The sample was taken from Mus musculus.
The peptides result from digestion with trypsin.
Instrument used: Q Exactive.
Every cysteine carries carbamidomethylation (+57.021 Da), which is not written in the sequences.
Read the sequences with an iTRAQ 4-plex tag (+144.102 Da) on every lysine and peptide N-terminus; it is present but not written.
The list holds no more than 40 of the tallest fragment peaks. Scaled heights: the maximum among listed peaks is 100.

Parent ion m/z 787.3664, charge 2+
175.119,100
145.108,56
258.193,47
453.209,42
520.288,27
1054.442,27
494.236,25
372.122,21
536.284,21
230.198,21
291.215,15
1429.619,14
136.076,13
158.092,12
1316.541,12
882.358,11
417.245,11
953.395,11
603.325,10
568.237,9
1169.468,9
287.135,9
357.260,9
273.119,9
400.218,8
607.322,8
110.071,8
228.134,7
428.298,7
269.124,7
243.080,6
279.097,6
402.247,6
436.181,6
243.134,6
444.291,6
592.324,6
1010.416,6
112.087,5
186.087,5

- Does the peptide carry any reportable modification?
  No.

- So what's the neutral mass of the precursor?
  Neutral mass: 1572.718 Da; formula: (m/z − 1.00728) × 2.

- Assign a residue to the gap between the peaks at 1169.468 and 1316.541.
  The separation is 147.073, consistent with phenylalanine (F) at residue mass 147.068.

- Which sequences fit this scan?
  {"LFDTAGQEDYDR": "99%"}

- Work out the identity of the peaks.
  imm(R-NH3) = 112.087, imm(Y) = 136.076, cleaved tag = 145.108, y(1)-NH3 = 158.092, y(1) = 175.119, internal GQ = 186.087, a(1) = 230.198, b(1) = 258.193, y(2)-NH3 = 273.119, internal DY = 279.097, y(3)-NH3 = 436.181, y(3) = 453.209, b(3) = 520.288, y(4) = 568.237, b(4)-H2O = 603.325, y(7) = 882.358, y(8) = 953.395, y(9) = 1054.442, y(10) = 1169.468, y(11) = 1316.541

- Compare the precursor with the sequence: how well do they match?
  Calc. m/z 787.3662, error +0.3 ppm.